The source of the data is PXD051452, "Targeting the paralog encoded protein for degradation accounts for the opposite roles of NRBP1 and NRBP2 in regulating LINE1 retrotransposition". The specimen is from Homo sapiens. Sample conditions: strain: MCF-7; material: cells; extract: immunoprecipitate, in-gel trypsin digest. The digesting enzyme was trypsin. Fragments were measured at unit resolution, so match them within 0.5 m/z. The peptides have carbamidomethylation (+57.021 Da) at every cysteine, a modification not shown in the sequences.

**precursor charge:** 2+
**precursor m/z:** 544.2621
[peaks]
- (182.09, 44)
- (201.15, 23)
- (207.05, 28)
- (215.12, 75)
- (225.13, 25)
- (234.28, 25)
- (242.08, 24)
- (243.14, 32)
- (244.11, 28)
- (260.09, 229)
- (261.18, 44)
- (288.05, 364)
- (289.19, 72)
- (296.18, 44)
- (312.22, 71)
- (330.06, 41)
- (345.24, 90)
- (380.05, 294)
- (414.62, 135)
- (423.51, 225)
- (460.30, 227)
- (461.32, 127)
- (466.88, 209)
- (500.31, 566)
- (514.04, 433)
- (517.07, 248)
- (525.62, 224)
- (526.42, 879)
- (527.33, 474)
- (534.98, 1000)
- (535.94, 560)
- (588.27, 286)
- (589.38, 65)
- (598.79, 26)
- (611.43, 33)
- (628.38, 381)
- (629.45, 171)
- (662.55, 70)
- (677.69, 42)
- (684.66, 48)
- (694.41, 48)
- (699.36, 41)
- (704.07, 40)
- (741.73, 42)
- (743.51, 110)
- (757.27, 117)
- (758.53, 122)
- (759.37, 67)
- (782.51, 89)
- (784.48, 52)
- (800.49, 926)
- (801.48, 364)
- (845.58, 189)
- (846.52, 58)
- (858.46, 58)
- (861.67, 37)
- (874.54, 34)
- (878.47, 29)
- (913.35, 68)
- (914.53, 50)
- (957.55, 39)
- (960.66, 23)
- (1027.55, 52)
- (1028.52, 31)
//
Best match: [+26.0157]-NFGDQPDIR (confidence 0.85)
Modifications: an acetaldehyde adduct on the N-terminus | Matched intensity: 47% | Cleavages seen: 5 of 8 | Protein's organism: Homo sapiens | Neutral mass: 1086.510 Da
Fragment annotation: 260.09 a2, 288.05 b2 or y2, 345.24 b3, 460.30 b4, 500.31 y4, 534.98 prec-H2O²⁺, 588.27 b5, 589.38 b5 iso1, 611.43 y5-NH3, 628.38 y5, 629.45 y5 iso1, 743.51 y6, 782.51 b7-H2O or y7-H2O, 800.49 y7, 801.48 y7 iso1, 913.35 b8, 914.53 b8 iso1